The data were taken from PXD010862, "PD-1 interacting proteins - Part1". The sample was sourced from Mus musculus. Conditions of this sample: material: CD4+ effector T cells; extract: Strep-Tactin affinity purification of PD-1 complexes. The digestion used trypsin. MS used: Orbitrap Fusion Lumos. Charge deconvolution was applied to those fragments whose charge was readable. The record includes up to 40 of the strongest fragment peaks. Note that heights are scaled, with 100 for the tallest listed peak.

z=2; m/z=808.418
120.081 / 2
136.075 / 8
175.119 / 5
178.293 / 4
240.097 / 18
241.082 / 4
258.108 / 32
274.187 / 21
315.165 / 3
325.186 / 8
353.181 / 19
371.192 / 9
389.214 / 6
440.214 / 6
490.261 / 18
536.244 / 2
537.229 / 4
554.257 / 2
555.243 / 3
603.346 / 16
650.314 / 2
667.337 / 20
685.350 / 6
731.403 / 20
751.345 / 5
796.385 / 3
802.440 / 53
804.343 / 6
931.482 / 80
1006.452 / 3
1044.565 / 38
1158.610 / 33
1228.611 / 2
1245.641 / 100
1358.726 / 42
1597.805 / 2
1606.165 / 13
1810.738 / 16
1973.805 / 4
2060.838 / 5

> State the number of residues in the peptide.
14 residues long.

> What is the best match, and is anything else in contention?
  EQISNLEAQITDVR, probability 99%

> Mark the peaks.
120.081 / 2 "?"
136.075 / 8 "?"
175.119 / 5 "y1"
178.293 / 4 "?"
240.097 / 18 "b2-H2O"
241.082 / 4 "b2-NH3"
258.108 / 32 "b2"
274.187 / 21 "y2"
315.165 / 3 "internal-ISN"
325.186 / 8 "?"
353.181 / 19 "b3-H2O"
371.192 / 9 "b3"
389.214 / 6 "y3"
440.214 / 6 "b4-H2O"
490.261 / 18 "y4"
536.244 / 2 "?"
537.229 / 4 "?"
554.257 / 2 "b5-H2O"
555.243 / 3 "b5-NH3"
603.346 / 16 "y5"
650.314 / 2 "?"
667.337 / 20 "b6-H2O"
685.350 / 6 "b6"
731.403 / 20 "y6"
751.345 / 5 "?"
796.385 / 3 "b7-H2O"
802.440 / 53 "y7"
804.343 / 6 "?"
931.482 / 80 "y8"
1006.452 / 3 "?"
1044.565 / 38 "y9"
1158.610 / 33 "y10"
1228.611 / 2 "y11-NH3"
1245.641 / 100 "y11"
1358.726 / 42 "y12"
1597.805 / 2 "?"
1606.165 / 13 "?"
1810.738 / 16 "?"
1973.805 / 4 "?"
2060.838 / 5 "?"

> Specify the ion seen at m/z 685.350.
The ion b6 accounts for m/z 685.350: the first 6 residues (EQISNL), charge 1+.

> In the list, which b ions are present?
b2, b3 and b6.